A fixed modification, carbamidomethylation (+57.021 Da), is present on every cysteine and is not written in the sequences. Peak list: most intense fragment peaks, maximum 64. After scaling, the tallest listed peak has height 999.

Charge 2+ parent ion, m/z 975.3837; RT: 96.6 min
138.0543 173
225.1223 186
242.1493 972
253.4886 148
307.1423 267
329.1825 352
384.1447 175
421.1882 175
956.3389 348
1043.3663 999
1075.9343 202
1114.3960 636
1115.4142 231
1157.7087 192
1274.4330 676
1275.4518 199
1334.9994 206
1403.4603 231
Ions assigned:
307.14 → y2 +CK
421.19 → y3 +N
956.34 → y8
1043.37 → y9 +S
1114.40 → y10 +A
1274.43 → y11 +C
1403.46 → y12 +E
242.15 → b2 +LQ
329.18 → b3 +S
225.12 → b2-17
Ranking:
#1 LQSFAECASGSCCANCK, 0.99
Calculated mass: 1948.7536 Da
Precursor error: -0.4 ppm
Matched intensity: 76%
Observed mass: 1948.753 Da
Residues whose order the peaks leave open: L1-Q2, F4-A5, G10-A14, C16-K17

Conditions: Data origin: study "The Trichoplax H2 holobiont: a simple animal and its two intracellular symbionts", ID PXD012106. The specimen is from Trichoplax sp. H2. Protease for the digest: trypsin. Instrument: Q Exactive, HCD.